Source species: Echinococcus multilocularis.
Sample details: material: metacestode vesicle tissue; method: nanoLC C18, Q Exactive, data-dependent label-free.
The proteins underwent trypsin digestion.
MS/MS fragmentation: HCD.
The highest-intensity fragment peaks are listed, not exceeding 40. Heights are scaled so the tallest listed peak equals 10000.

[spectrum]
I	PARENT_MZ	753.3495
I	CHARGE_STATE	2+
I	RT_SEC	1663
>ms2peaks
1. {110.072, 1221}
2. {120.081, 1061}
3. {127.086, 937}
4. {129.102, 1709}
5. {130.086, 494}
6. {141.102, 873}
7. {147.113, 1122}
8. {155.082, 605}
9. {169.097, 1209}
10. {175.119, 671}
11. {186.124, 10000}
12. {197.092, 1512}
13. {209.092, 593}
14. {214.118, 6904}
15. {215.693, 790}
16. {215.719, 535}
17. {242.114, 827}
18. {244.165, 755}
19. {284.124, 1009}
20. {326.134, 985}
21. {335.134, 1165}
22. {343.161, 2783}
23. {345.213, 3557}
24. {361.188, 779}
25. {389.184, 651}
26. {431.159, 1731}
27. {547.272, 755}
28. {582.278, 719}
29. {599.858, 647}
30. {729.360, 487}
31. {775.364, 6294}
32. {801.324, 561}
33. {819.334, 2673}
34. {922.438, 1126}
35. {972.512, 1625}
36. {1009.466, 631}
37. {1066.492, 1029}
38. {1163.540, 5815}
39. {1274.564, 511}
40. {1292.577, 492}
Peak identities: 120.081 is immonium F; 127.086 is int(PG-CO); 129.102 is y(1)-H2O; 130.086 is y(1)-NH3; 147.113 is y(1); 155.082 is int(PG); 186.124 is a(2); 197.092 is b(2)-NH3; 214.118 is b(2); 242.114 is int(PGS); 284.124 is int(EPG); 326.134 is b(3)-NH3; 343.161 is b(3); 345.213 is y(3); 389.184 is int(PGSF); 431.159 is int(PMSD); 547.272 is y(5); 582.278 is y(11)++; 775.364 is y(7); 922.438 is y(8); 1009.466 is y(9); 1066.492 is y(10); 1163.540 is y(11); 1274.564 is y(12)-H2O; 1292.577 is y(12)
Hits:
1. NVEPGSFPMSDPTK 0.99
Molecular formula: C65H100N16O23S
Monoisotopic mass: 1504.6868 Da
Intensity explained: 79%
Measured neutral mass: 1504.684 Da
Order taken from the database: N1-V2, P8-M9, S10-D11, P12-T13